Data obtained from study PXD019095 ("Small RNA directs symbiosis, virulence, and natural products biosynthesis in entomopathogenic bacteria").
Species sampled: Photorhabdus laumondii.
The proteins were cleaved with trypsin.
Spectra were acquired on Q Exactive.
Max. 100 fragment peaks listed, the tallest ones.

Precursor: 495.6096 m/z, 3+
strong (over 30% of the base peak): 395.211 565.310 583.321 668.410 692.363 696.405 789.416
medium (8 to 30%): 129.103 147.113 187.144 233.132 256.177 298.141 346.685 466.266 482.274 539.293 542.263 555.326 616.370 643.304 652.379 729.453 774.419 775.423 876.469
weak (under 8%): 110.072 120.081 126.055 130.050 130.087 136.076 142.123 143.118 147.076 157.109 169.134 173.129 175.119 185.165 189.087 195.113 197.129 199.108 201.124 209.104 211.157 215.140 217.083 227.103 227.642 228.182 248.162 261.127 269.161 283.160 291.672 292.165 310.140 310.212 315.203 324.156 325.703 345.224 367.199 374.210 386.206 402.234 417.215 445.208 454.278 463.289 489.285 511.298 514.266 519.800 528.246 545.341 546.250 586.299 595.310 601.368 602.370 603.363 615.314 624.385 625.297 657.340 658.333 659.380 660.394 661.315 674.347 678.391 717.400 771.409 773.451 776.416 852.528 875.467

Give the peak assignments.
147.113: y1
248.162: y2
466.266: y4
595.310: y5
692.363: y6
346.685: y6^2+
789.416: y7
395.211: y7^2+
256.177: b2
482.274: b4
583.321: b5
292.165: b5^2+
696.405: b6
129.103: y1-H2O
130.087: y1-NH3
674.347: y6-H2O
771.409: y7-H2O
386.206: y7-H2O^2+
120.081: b2-NH3^2+
565.310: b5-H2O
283.160: b5-H2O^2+
678.391: b6-H2O
228.182: a2
454.278: a4
555.326: a5
668.410: a6
169.134: internal-VP-CO
187.144: internal-TI-CO
195.113: internal-PP
197.129: internal-VP
199.108: internal-PE-CO
215.140: internal-TI
227.103: internal-PE
298.141: internal-PEA
324.156: internal-PPE
445.208: internal-PEAF
542.263: internal-PPEAF
546.250: internal-PEAFT
643.304: internal-PPEAFT

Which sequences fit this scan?
RVPETIPPEAFTK
Est. probability: 0.99
Could also be: n/a

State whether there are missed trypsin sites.
1 altogether: after R1.